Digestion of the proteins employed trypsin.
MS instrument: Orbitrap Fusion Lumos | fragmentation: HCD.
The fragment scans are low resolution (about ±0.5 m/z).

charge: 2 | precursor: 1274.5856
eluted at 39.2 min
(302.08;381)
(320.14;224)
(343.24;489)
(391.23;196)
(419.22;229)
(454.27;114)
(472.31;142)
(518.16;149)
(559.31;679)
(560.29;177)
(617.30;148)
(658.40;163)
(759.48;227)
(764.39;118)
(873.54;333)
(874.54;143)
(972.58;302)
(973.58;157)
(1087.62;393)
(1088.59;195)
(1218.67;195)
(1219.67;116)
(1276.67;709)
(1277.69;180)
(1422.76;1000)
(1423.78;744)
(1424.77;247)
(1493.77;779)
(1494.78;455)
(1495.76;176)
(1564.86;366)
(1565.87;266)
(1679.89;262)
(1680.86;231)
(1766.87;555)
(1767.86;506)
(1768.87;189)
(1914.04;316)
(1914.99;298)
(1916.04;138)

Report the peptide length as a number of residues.
24 residues.

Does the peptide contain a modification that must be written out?
No, nothing to report.

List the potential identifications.
STMVSEFSDAAFGMDVNTVSEPVK
Match confidence: 99%

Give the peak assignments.
343.24 -> y_3, 472.31 -> y_4, 559.31 -> y_5, 658.40 -> y_6, 759.48 -> y_7, 873.54 -> y_8, 972.58 -> y_9, 1087.62 -> y_10, 1218.67 -> y_11, 1422.76 -> y_13, 1493.77 -> y_14, 1564.86 -> y_15, 1679.89 -> y_16, 1766.87 -> y_17, 1914.04 -> y_18, 320.14 -> b_3, 419.22 -> b_4, 454.27 -> y_4-H2O, 302.08 -> b_3-H2O, 617.30 -> b_6-H2O, 764.39 -> b_7-H2O, 391.23 -> a_4, 560.29 -> y_5 iso1, 874.54 -> y_8 iso1, 973.58 -> y_9 iso1, 1088.59 -> y_10 iso1, 1219.67 -> y_11 iso1, 1423.78 -> y_13 iso1, 1494.78 -> y_14 iso1, 1565.87 -> y_15 iso1, 1680.86 -> y_16 iso1, 1767.86 -> y_17 iso1, 1914.99 -> y_18 iso1

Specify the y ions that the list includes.
y3, y4, y5, y6, y7, y8, y9, y10, y11, y13, y14, y15, y16, y17 and y18.